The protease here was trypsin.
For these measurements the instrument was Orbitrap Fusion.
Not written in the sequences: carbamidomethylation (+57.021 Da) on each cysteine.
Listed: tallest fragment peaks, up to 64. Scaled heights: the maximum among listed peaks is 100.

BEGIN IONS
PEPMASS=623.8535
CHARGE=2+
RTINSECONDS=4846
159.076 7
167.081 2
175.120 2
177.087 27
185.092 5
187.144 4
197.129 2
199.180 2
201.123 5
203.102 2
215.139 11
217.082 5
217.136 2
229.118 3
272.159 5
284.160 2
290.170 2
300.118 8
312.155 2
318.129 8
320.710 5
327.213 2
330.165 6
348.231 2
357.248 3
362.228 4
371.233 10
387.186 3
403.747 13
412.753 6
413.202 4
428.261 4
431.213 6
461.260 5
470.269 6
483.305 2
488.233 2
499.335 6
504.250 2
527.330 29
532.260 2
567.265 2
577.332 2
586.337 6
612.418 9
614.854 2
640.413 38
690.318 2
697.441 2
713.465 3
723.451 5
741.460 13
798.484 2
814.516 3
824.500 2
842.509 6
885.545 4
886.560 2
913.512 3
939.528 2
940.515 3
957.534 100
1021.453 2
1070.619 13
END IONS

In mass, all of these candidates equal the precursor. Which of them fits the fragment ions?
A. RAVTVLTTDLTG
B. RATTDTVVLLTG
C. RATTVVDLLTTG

Answer: A (RAVTVLTTDLTG).

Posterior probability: 99%
Peak annotations: 957.534 -> b9 | 640.413 -> b6 | 527.330 -> b5 | 177.087 -> y2 | 1070.619 -> b10 | 741.460 -> b7 | 215.139 -> LT internal | 371.233 -> b7^2 | 612.418 -> a6 | 318.129 -> TTD internal | 300.118 -> TTD-H2O internal | 159.076 -> y2-H2O | 499.335 -> a5 | 330.165 -> TDL internal | 412.753 -> b8-H2O^2 | 842.509 -> b8 | 586.337 -> b11^2 | 431.213 -> LTTD internal | 470.269 -> b9-H2O^2 | 723.451 -> b7-H2O | 201.123 -> VT internal | 185.092 -> TT-H2O internal | 320.710 -> b6^2 | 217.082 -> TD internal | 272.159 -> y3-H2O | 428.261 -> b4 | 187.144 -> LT-CO internal | 362.228 -> b7-H2O^2 | 940.515 -> b9-NH3 | 814.516 -> a8 | 229.118 -> DL internal | 387.186 -> y4-H2O | 713.465 -> a7 | 312.155 -> TDL-H2O internal | 327.213 -> b3 | 824.500 -> b8-H2O | 197.129 -> LT-H2O internal | 577.332 -> b11-H2O^2 | 939.528 -> b9-H2O | 488.233 -> y5-H2O | 203.102 -> TT internal | 290.170 -> y3